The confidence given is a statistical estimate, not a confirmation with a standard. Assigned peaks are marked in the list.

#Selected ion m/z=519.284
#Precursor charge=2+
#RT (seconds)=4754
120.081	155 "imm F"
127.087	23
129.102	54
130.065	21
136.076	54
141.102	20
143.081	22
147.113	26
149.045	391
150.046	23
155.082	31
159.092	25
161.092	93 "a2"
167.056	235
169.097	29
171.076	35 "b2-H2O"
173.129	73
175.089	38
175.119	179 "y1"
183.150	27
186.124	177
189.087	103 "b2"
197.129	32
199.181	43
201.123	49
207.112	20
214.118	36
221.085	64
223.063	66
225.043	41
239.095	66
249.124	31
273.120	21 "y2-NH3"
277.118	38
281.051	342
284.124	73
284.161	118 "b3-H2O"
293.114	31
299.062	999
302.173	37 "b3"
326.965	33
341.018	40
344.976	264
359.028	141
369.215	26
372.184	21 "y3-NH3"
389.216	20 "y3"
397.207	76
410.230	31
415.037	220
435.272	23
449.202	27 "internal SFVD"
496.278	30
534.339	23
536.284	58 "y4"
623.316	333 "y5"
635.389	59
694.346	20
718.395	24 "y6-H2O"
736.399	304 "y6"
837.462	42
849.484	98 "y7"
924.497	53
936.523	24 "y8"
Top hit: TSILSFVDR
Match confidence: firm, 99%
Alternative assignments: none
Mods: none; Molecular formula: C46H76N12O15; Calculated monoisotopic mass: 1036.5553 Da; Measured neutral mass: 1036.553 Da; Residues the ladder does not order: V7-D8

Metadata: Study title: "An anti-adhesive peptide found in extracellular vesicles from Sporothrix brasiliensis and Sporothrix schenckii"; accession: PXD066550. Source species: Sporothrix sp. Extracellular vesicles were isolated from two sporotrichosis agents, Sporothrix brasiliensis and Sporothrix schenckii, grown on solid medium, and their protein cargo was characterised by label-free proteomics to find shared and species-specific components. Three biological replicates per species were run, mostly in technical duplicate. Digested with trypsin. Fragmentation by HCD; spectra measured on Orbitrap Exploris 480.